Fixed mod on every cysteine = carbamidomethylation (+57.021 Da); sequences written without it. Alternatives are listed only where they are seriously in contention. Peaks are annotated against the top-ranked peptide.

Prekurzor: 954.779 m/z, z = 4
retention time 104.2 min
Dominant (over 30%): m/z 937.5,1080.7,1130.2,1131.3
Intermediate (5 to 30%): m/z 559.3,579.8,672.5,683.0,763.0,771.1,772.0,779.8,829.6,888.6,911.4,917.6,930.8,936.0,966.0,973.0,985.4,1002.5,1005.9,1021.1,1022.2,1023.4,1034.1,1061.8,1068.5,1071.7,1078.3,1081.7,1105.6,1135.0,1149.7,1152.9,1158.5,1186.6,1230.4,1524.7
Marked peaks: 559.3 (y5) | 672.5 (y6) | 683.0 (b12^2) | 888.6 (b16^2) | 1061.8 (y9) | 1135.0 (y19^2 or b20^2)
Sequence: QLSLSPEEYVFAALNLYTDIINIFLYILTIIGR
Conf.: tentative
Precursor neutral mass: 3815.087 Da

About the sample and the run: The sample was sourced from Mus musculus. Experimental condition: material: pulmonary artery smooth muscle cells; treatment: hypoxia. Proteins were digested with trypsin. For these measurements the instrument was Orbitrap Fusion ETD. The fragment scans are low resolution (about ±0.5 m/z).